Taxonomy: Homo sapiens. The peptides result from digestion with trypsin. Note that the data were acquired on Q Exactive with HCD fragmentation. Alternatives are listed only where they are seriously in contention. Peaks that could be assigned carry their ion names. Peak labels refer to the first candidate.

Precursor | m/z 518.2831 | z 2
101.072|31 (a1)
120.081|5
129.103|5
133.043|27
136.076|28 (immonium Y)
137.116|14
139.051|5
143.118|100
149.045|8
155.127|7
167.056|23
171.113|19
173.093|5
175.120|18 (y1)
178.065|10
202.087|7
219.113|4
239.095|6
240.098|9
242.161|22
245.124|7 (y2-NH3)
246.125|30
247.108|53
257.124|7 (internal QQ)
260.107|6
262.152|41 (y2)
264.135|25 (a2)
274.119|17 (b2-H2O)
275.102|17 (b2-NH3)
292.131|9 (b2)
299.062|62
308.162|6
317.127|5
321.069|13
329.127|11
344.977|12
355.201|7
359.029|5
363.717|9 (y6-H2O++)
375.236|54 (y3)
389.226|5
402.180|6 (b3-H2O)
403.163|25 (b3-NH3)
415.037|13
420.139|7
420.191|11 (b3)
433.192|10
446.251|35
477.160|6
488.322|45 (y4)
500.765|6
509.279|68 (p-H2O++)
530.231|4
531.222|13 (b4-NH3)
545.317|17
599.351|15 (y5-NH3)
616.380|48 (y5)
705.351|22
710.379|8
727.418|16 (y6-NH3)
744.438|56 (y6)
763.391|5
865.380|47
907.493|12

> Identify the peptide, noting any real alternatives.
#1 QYQQIISR	high, 99%

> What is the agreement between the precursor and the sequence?
Referenced to the computed m/z of 518.2827, the error is +0.7 ppm.